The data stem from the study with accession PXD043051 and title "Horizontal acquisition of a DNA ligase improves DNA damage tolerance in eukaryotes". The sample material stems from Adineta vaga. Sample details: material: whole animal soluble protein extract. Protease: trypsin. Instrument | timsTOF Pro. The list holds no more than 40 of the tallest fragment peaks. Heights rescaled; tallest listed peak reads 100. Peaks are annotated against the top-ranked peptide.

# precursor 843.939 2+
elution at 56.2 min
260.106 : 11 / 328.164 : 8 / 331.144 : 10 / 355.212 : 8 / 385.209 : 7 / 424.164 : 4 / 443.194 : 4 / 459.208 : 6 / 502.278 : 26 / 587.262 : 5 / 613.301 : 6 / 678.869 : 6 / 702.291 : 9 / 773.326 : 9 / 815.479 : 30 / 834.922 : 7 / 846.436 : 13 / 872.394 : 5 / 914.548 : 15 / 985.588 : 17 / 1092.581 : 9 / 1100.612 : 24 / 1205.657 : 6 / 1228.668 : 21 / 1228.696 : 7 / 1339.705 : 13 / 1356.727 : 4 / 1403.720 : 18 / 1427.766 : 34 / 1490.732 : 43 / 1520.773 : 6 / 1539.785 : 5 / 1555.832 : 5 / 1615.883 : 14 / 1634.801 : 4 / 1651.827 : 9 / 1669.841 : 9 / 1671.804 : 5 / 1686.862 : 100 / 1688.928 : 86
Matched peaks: precursor (1686.86) | y13 (1427.77) | y7 (815.48) | y4 (502.28) | y10 (1100.61) | y11 (1228.67) | y9 (985.59) | y8 (914.55) | y12-17 (1339.71) | b2 (260.11) | b3 (331.14) | b7 (773.33) | b6 (702.29) | y3 (355.21) | QAQ internal (328.16) | b4 (459.21) | y12^2+ (678.87) | b5 (587.26) | b8 (872.39) | y14 (1555.83) | y12 (1356.73)
Possible sequences:
#1 MQAQQDAVSLIFHAK: firm
Elemental formula: C74H119N21O22S
Calculated mass: 1685.8559 Da
Intensity explained: 58%
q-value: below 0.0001
Measured neutral mass: 1685.863 Da
Residues whose order the peaks leave open: S9-I11, H13-K15